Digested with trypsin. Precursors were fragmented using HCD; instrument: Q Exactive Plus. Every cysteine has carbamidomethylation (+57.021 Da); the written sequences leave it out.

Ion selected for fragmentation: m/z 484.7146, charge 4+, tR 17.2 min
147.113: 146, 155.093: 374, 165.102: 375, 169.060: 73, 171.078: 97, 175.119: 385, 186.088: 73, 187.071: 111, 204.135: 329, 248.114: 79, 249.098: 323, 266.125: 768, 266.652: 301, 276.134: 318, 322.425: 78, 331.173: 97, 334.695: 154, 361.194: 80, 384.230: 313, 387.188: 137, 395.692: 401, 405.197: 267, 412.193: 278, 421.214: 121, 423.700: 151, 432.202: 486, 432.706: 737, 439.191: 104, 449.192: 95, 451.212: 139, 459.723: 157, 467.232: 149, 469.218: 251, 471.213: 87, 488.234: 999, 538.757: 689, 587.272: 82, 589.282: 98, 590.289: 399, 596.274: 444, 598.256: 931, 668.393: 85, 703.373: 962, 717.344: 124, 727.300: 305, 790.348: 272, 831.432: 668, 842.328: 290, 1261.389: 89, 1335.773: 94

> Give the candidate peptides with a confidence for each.
EGSRGEEDTGQEEGGSRR
Certainty: 99%

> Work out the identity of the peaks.
169.060 -> b2-H2O, 175.119 -> y1, 186.088 -> GQ internal, 187.071 -> b2, 266.652 -> y5(2+), 331.173 -> y6(2+), 395.692 -> y7(2+), 412.193 -> b4-H2O, 451.212 -> y8-NH3(2+), 459.723 -> y8(2+), 469.218 -> b5-H2O, 488.234 -> y9(2+), 538.757 -> y10(2+), 596.274 -> y11(2+), 598.256 -> b6-H2O, 727.300 -> b7-H2O, 842.328 -> b8-H2O

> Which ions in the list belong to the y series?
y1, y5, y6, y7, y8, y9, y10 and y11.

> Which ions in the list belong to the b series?
b2.

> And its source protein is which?
E3 ubiquitin-protein ligase HUWE1 (HUWE1, Q7Z6Z7), residues 1296 to 1313.